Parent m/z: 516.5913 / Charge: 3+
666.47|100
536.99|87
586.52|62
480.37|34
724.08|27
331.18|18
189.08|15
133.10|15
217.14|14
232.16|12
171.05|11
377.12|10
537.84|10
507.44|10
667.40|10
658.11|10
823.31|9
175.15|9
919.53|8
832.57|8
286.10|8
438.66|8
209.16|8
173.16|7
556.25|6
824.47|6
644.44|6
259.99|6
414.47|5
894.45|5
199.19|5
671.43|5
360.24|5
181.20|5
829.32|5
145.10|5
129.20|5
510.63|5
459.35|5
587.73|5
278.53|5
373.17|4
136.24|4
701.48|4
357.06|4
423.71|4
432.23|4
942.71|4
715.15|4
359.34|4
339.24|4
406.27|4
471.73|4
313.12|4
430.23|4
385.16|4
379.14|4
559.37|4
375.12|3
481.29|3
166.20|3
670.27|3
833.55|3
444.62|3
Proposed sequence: TDC(+57.02)VIIQSQGDRR
Match probability: 99%
Runners-up: -
Monoisotopic mass: 1546.7522 Da
Precursor mass error: -0.1 ppm
Intensity explained: 56%
Bonds covered: 8 of 12
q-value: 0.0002
Precursor neutral mass: 1546.752 Da
Order not fixed by the main ion series: Q7-D11
Interpreted peaks: [(175.15, "y1+"), (189.08, "a2+ or b3++"), (217.14, "b2+"), (331.18, "y2+"), (377.12, "b3+"), (423.71, "y7++"), (480.37, "y8++"), (536.99, "y9++"), (586.52, "y10++"), (666.47, "y11++"), (724.08, "y12++")]

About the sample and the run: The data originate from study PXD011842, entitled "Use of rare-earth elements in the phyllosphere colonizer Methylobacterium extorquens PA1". Origin (species): Methylorubrum extorquens PA1. Sample conditions: strain: PA1; material: bacterial cells. Peptides were generated by digestion with trypsin. Setup: Orbitrap Fusion, HCD. Low-resolution MS/MS; allow 0.5 m/z on fragment masses.